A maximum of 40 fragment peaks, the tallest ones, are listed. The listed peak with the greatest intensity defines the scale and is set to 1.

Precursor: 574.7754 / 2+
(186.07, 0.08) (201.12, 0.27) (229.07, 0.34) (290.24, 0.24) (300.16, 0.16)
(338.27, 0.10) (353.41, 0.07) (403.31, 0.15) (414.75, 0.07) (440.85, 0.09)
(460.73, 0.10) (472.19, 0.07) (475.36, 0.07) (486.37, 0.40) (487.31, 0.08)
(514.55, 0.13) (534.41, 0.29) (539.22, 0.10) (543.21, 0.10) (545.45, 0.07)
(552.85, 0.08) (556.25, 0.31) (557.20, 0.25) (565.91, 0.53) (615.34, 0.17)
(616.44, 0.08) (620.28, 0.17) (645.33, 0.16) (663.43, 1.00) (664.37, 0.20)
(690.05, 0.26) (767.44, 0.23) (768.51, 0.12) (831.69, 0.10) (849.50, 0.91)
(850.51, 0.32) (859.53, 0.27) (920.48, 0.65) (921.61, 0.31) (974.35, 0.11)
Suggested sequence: DLAWEMLDR
Conf.: very high
Modified residues: none; Chemical formula: C50H77N13O16S; Theoretical neutral mass: 1147.5332 Da; Precursor mass error: +2.7 ppm; From protein: Cellobiose phosphorylase (SAMN02745229_03501, A0A1M6DC32); Organism: Butyrivibrio fibrisolvens; Measured neutral mass: 1147.536 Da
Explained peaks: 201.12 -> a2, 229.07 -> b2, 290.24 -> y2, 300.16 -> b3, 403.31 -> y3, 460.73 -> y7 2+, 486.37 -> b4, 487.31 -> b4 isotope, 534.41 -> y4, 565.91 -> prec-H2O 2+, 615.34 -> b5, 616.44 -> b5 isotope, 645.33 -> y5-H2O, 663.43 -> y5, 664.37 -> y5 isotope, 849.50 -> y6, 850.51 -> y6 isotope, 859.53 -> b7, 920.48 -> y7, 921.61 -> y7 isotope

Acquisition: Protease: trypsin. Which fragmentation method? CID. Expect fragment mass errors of up to 0.5 m/z.